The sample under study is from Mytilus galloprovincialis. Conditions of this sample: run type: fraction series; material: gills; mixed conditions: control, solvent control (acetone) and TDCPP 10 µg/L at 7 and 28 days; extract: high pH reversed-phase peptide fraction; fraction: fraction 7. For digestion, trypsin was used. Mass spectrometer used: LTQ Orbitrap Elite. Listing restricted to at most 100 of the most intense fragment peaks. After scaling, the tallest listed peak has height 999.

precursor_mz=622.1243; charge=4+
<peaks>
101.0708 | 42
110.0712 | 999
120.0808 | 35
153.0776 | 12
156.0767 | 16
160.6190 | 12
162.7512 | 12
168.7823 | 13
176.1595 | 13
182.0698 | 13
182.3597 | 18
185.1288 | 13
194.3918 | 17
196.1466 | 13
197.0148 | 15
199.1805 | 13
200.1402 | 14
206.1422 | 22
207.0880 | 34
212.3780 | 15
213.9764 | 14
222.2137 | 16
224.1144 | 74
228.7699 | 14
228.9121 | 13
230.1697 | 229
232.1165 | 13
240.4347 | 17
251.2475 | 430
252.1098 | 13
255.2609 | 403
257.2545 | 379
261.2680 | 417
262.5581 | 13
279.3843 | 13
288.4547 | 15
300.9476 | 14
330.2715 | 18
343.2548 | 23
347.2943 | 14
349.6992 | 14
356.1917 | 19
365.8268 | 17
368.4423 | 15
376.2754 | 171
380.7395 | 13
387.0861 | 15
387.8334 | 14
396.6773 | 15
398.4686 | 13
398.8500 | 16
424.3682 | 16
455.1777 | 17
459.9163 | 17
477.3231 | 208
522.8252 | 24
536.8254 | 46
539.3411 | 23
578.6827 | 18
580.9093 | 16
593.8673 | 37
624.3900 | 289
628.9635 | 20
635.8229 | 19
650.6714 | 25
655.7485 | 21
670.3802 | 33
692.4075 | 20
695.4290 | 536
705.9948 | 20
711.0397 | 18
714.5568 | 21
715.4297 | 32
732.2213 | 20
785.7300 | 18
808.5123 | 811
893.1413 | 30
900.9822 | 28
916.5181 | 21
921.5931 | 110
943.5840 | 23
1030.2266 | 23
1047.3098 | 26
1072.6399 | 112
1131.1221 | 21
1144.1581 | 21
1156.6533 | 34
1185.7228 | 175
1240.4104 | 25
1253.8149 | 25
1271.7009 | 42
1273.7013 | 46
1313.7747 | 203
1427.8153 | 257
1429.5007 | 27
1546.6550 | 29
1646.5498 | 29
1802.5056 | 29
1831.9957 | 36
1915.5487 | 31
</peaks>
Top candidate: [+229.1629]-K[+229.1629]NIEELQNHILAFTK[+229.1629] (confidence 99%)
Modifications: a TMT 6/10/11-plex tag on the N-terminus, a TMT 6/10/11-plex tag on K1 and a TMT 6/10/11-plex tag on K15; Formula: C105[13C]12H192N25[15N]3O30; Precursor error: +0.3 ppm; Bonds covered: 10 of 14; Order taken from the database: K1-E5
Fragment assignments: Q immonium 101.0708, H immonium 110.0712, F immonium 120.0808, int(LA) 185.1288, int(NH-CO) 224.1144, cleaved tag 230.1697, int(NH) 252.1098, int(LQN) 356.1917, y1 376.2754, y2 477.3231, b5++ 536.8254, y3 624.3900, y4 695.4290, y5 808.5123, y6 921.5931, b5 1072.6399, b6 1185.7228, b7 1313.7747, b8 1427.8153